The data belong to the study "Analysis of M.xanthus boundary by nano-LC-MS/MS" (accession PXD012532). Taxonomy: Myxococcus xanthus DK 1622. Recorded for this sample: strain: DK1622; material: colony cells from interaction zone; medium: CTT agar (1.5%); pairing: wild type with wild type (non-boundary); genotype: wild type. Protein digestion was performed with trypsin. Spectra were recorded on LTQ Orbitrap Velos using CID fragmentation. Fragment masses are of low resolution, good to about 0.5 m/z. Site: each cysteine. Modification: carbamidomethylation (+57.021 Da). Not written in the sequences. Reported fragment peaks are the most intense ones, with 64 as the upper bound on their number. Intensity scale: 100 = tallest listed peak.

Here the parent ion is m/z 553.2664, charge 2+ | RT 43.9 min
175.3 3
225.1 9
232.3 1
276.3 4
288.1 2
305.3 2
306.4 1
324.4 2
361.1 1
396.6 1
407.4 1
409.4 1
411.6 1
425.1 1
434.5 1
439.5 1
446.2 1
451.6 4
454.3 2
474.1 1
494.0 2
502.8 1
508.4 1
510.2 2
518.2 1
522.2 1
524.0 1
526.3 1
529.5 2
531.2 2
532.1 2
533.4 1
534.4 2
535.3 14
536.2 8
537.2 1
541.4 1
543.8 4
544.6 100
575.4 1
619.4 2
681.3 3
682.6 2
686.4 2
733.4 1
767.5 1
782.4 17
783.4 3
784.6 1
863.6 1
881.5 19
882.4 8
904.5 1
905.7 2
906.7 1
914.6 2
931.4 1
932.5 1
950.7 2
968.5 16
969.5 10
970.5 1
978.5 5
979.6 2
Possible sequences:
1. HSVTETFER: 99%
Modified residues: none
Calculated monoisotopic mass: 1104.5200 Da
Precursor error: -1.6 ppm
Share of listed intensity explained: 68%
Bonds covered: 5 of 8
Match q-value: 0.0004
Source protein: Phasin family protein (MXAN_3080, Q1D7U0)
Location: 12-20
Precursor neutral mass: 1104.518 Da
Explained peaks:
parent-H2O++ 544.6
y7 881.5
y6 782.4
y8 968.5
y4-NH3 535.3
y8 iso1 969.5
b2 225.1
y7 iso1 882.4
y6 iso1 783.4
y5 681.3
y1 175.3